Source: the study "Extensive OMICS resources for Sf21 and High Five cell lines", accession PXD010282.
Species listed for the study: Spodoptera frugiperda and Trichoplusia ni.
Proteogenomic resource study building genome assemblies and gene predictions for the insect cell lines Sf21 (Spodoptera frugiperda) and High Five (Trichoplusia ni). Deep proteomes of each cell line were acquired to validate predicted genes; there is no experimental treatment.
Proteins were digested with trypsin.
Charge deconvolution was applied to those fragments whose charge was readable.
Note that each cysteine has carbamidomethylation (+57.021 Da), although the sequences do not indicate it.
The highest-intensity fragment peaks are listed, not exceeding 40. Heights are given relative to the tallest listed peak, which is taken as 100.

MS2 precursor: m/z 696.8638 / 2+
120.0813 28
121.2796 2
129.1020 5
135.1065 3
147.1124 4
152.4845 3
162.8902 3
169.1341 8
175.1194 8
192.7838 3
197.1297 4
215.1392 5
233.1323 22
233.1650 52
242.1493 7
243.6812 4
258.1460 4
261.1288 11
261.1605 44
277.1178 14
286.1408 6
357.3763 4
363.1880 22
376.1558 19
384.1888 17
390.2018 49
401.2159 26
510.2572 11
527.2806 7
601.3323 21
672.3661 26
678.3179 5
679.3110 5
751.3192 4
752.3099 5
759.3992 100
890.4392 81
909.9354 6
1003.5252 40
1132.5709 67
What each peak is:
- imm F, 120.0813
- y1, 175.1194
- a2, 233.1650
- b2, 261.1605
- int. FE, 277.1178
- y3-NH3, 384.1888
- b3, 390.2018
- y3, 401.2159
- y5, 601.3323
- y6, 672.3661
- y7, 759.3992
- y8, 890.4392
- y9, 1003.5252
- y10, 1132.5709
First choice: LFELMSASIPER
ID confidence: very strong, 99%
Chemical formula: C62H101N15O19S
Monoisotopic mass: 1391.7119 Da
Error: +0.8 ppm
Matched intensity: 76%
Bond coverage: 8 of 11
From protein: Golgi to ER traffic protein 4 homolog (LOC113492173, A0A7E5VAL3)
Observed mass: 1391.713 Da